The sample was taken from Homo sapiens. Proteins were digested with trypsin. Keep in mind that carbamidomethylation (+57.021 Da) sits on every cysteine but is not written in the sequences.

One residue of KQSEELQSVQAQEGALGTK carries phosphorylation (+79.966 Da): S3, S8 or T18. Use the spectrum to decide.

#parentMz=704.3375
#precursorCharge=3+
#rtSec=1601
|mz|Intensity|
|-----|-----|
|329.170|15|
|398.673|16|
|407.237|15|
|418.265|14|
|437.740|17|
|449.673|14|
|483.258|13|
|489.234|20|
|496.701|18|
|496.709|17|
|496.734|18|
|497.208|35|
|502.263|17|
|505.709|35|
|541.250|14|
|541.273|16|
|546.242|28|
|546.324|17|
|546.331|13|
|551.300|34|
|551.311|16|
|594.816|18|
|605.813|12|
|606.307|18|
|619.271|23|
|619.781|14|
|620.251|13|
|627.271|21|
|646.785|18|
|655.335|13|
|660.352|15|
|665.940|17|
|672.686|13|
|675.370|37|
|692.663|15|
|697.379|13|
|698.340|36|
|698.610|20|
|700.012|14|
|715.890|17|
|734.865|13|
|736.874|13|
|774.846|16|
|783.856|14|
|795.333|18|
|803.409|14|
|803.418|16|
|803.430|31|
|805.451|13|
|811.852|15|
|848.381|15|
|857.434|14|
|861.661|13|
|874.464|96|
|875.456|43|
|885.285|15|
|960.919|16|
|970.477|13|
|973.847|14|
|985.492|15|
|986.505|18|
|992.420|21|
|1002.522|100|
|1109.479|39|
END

Judged by y12²⁺ at 594.816 and b6 at 795.333, the fit is to S3 and not to S8. Localization to S3 is in line with y9 at 874.464, y10 at 1002.522 and b9 at 1109.479; localization to T18 is not. Localized to S3: KQS(+79.97)EELQSVQAQEGALGTK.

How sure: good, 90%
Next best: KQSEELQS(+79.97)VQAQEGALGTK (speculative, 10%)
Annotation for the leading candidate: y4 (418.265) | y9²⁺ (437.740) | b8-H2O²⁺ (496.709) | b8-NH3²⁺ (497.208) | b8²⁺ (505.709) | b9-H2O²⁺ (546.242) | y6 (546.324) | y11²⁺ (551.300) | y12²⁺ (594.816) | b11-H3PO4²⁺ (605.813) | b10²⁺ (619.271) | y7 (675.370) | prec-H2O³⁺ (698.340) | b13-NH3²⁺ (774.846) | b6 (795.333) | y8 (803.430) | b14²⁺ (811.852) | y9-NH3 (857.434) | y9 (874.464) | y10-NH3 (985.492) | b8-H2O (992.420) | y10 (1002.522) | b9 (1109.479)